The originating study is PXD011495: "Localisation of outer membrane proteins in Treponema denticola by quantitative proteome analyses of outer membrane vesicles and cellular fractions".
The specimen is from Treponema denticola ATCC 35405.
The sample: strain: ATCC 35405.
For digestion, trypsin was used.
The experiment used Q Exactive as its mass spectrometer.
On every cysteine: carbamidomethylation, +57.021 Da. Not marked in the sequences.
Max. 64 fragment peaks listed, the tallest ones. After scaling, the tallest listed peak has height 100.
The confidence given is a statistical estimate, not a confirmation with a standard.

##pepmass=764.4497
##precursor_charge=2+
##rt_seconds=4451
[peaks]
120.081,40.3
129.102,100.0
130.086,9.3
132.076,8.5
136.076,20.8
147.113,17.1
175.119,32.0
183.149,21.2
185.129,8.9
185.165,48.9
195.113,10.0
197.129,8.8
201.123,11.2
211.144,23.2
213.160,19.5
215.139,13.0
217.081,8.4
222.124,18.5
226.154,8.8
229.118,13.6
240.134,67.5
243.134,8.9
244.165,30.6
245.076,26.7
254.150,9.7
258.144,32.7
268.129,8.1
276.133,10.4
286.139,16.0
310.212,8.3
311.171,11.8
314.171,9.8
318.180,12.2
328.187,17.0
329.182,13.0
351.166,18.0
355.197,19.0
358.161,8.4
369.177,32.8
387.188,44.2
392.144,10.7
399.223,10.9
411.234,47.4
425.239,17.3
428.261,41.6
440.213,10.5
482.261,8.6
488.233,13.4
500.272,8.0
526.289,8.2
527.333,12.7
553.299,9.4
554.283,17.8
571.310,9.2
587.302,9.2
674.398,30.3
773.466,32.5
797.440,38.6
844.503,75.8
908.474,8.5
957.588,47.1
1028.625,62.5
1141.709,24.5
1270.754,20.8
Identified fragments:
mz,ion
175.119,y1+ +R
428.261,y4+ +PGV
527.333,y5+ +V
674.398,y6+ +F
773.466,y7+ +V
844.503,y8+ +A
957.588,y9+ +I
1028.625,y10+ +A
1141.709,y11+ +I
1270.754,y12+ +E
258.144,b2+ +EK
387.188,b3+ +E
500.272,b4+ +I
571.310,b5+ +A
411.234,y4-NH3+
240.134,b2-H2O+
369.177,b3-H2O+
482.261,b4-H2O+
553.299,b5-H2O+
554.283,b5-NH3+
185.129,int(IA)
197.129,int(VP)
215.139,int(EI-CO)
243.134,int(EI)
254.150,int(VPG)
314.171,int(EIA)
318.180,int(AVF)
120.081,immonium F
Peptide call: EKEIAIAVFVPGVR - firm
PTMs: none | Elemental formula: C71H118N18O19 | Precursor mass error: +1.8 ppm | Backbone bonds with an ion: 10 of 13 | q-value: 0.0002 | Protein: Lipoprotein, putative (TDE_0951, Q73P48) | Organism: Treponema denticola